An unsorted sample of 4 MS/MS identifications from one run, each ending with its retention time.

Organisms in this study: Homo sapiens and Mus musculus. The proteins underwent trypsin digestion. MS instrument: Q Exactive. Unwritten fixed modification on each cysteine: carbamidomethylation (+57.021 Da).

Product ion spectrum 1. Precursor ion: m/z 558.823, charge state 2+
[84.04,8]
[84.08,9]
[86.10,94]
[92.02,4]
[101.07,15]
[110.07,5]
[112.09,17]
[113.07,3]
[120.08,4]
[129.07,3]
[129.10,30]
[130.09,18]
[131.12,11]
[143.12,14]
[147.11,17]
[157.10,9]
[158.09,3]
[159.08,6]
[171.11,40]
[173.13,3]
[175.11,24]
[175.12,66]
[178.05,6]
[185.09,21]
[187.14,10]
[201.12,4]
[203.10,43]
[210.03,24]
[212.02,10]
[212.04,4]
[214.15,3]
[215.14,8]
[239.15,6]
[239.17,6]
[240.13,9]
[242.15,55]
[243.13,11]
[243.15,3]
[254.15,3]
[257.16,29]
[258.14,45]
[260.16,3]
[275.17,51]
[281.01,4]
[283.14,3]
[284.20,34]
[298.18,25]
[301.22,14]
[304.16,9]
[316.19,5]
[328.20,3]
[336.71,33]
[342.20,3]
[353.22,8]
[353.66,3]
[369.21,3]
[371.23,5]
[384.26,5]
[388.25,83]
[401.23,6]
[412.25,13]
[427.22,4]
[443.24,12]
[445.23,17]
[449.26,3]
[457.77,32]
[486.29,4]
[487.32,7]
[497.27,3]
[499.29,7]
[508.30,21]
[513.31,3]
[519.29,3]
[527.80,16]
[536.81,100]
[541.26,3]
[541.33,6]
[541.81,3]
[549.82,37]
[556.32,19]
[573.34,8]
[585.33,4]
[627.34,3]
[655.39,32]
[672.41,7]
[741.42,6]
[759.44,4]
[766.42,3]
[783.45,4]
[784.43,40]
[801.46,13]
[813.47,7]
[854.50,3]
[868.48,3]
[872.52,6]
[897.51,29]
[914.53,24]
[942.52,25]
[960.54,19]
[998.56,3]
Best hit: TTLEVLRER (99%)
Ions assigned: 84.04 is immonium E-18 | 86.10 is immonium L/I | 112.09 is immonium R-17 | 158.09 is y1-17 | 175.11 is a2 | 175.12 is y1 | 185.09 is b2-18 | 187.14 is internal TL-28 | 203.10 is b2 | 215.14 is internal TL | 243.13 is internal LE | 298.18 is b3-18 | 304.16 is y2 | 316.19 is b3 | 328.20 is y5-17^2+ | 336.71 is y5^2+ | 342.20 is internal LEV | 401.23 is y6^2+ | 427.22 is b4-18 | 443.24 is y3-17 | 445.23 is b4 | 449.26 is y7-17^2+ | 457.77 is y7^2+ | 499.29 is y8-18^2+ | 508.30 is y8^2+ | 549.82 is parent-18^2+ | 556.32 is y4-17 | 573.34 is y4 | 655.39 is y5-17 | 672.41 is y5 | 783.45 is y6-18 | 784.43 is y6-17 | 801.46 is y6 | 813.47 is b7 | 897.51 is y7-17 | 914.53 is y7 | 942.52 is b8 | 998.56 is y8-17
tR = 70.2 min

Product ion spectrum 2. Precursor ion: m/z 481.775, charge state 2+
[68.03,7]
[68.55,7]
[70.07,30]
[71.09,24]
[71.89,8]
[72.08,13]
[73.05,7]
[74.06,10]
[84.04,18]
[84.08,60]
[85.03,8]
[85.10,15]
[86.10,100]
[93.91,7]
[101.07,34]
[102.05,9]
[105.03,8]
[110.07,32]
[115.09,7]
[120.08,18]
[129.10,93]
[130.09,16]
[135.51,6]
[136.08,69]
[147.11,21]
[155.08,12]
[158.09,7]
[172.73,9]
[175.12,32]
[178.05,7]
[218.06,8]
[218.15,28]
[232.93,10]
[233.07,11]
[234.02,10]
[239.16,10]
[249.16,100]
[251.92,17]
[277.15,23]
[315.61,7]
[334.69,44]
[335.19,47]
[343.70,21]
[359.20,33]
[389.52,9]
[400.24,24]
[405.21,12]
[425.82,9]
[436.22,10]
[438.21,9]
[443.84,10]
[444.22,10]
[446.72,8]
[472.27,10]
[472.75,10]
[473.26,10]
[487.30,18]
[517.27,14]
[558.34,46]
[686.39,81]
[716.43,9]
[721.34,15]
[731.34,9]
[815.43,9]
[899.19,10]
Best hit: YIQAKPSR (99%)
Ions assigned: 70.07 is immonium P | 84.04 is immonium Q-17 | 84.08 is immonium K-17 | 86.10 is immonium L/I | 101.07 is immonium Q | 136.08 is immonium Y | 158.09 is y1-17 | 175.12 is y1 | 249.16 is a2 | 277.15 is b2 | 334.69 is y6-18^2+ | 335.19 is y6-17^2+ | 343.70 is y6^2+ | 359.20 is y3 | 400.24 is y7^2+ | 405.21 is b3 | 473.26 is parent-17^2+ | 487.30 is y4 | 558.34 is y5 | 686.39 is y6
tR = 24.5 min

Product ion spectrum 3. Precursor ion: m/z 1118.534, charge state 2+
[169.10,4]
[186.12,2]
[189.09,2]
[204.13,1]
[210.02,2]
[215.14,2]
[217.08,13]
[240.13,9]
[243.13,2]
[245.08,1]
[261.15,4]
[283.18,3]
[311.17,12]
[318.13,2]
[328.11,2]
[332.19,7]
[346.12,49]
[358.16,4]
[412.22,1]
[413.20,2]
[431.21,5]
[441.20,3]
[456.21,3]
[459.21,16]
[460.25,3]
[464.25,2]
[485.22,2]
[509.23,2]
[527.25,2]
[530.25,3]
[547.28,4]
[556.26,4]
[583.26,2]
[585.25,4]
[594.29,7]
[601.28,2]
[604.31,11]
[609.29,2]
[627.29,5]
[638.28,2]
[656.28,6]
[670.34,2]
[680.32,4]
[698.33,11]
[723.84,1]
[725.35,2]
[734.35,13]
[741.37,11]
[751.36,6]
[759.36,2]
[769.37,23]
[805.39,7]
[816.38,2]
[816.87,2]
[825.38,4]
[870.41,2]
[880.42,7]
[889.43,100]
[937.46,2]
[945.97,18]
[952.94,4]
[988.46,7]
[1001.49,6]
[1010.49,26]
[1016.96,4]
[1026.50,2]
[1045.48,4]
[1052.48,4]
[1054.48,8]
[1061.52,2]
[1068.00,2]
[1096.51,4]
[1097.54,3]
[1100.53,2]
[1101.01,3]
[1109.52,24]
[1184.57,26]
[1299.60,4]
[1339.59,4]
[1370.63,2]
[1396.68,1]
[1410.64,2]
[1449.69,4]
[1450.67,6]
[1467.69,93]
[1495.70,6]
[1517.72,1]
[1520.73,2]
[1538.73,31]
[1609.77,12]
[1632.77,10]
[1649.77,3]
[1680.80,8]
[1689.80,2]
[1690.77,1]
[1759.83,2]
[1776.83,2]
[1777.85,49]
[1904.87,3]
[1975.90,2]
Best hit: TDELPAAAPADSAREHGSQAGGK (99%)
Ions assigned: 169.10 is internal PA | 186.12 is y2-18 | 189.09 is a2 | 204.13 is y2 | 215.14 is internal EL-28 | 217.08 is b2 | 240.13 is internal PAA | 243.13 is internal EL | 245.08 is internal DE | 261.15 is y3 | 311.17 is internal PAAA | 318.13 is a3 | 328.11 is b3-18 | 332.19 is y4 | 346.12 is b3 | 358.16 is internal DEL | 431.21 is a4 | 441.20 is b4-18 | 459.21 is b4 | 460.25 is y5 | 547.28 is y6 | 556.26 is b5 | 604.31 is y7 | 609.29 is b6-18 | 627.29 is b6 | 670.34 is a7 | 680.32 is b7-18 | 698.33 is b7 | 725.35 is y15-18^2+ | 734.35 is y15^2+ | 741.37 is y8 | 751.36 is b8-18 | 769.37 is b8 | 805.39 is y17^2+ | 816.87 is b16^2+ | 870.41 is y9 | 880.42 is y19-18^2+ | 889.43 is y19^2+ | 937.46 is b10 | 945.97 is y20^2+ | 952.94 is b19^2+ | 988.46 is b20^2+ | 1001.49 is y21-18^2+ | 1010.49 is y21^2+ | 1016.96 is b21^2+ | 1026.50 is y10 | 1045.48 is b22^2+ | 1052.48 is b11 | 1068.00 is y22^2+ | 1097.54 is y11 | 1109.52 is parent-18^2+ | 1184.57 is y12 | 1299.60 is y13 | 1370.63 is y14 | 1449.69 is y15-18 | 1450.67 is y15-17 | 1467.69 is y15 | 1495.70 is b15 | 1520.73 is y16-18 | 1538.73 is y16 | 1609.77 is y17 | 1632.77 is b16 | 1680.80 is y18 | 1689.80 is b17 | 1759.83 is y19-18 | 1776.83 is b18 | 1777.85 is y19 | 1904.87 is b19 | 1975.90 is b20
tR = 53.0 min

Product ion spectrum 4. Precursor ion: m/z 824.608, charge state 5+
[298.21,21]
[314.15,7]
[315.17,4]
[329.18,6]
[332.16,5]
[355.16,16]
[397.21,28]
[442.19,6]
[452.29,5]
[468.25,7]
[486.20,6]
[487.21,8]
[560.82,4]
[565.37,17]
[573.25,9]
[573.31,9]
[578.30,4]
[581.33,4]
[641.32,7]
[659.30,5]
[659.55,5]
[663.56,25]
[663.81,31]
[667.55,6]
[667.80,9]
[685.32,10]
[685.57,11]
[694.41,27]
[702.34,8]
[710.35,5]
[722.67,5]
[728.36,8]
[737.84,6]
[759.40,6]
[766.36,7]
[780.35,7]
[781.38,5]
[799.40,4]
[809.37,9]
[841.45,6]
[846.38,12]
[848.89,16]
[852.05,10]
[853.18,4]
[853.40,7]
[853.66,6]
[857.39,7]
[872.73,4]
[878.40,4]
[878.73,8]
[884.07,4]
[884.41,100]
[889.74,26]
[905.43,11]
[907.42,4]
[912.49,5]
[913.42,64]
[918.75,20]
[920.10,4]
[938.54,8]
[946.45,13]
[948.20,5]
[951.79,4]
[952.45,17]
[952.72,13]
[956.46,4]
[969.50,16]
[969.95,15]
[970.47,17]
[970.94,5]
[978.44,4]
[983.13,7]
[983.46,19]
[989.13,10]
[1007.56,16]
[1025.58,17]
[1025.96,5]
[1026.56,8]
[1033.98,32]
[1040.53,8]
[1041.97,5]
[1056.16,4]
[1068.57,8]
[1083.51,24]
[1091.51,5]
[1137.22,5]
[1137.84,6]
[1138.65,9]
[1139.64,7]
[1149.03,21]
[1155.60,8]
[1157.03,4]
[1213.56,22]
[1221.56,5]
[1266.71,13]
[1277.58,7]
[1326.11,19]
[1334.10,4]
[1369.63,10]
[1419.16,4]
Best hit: ILAPGIEPFSLQVSPQEM(+15.99)VQEIHQVLMDREDTCHR (95%)
Ions assigned: 298.21 is b3 | 314.15 is internal PFS-18 | 315.17 is internal QVS | 329.18 is internal SLQ | 332.16 is internal PFS | 355.16 is internal PQE | 397.21 is internal PGIE | 442.19 is internal SPQE | 452.29 is b5 | 487.21 is y7^2+ | 565.37 is b6 | 641.32 is internal PGIEPF | 694.41 is b7 | 722.67 is y17^3+ | 780.35 is y12^2+ | 848.89 is y13^2+ | 857.39 is y20^3+ | 889.74 is y21^3+ | 905.43 is y14^2+ | 918.75 is y22^3+ | 938.54 is b9 | 969.95 is y15^2+ | 1007.56 is b10-18 | 1033.98 is y16^2+ | 1083.51 is y17^2+ | 1138.65 is b11 | 1157.03 is y18^2+ | 1221.56 is y19^2+ | 1266.71 is b12 | 1334.10 is y21^2+
tR = 141.5 min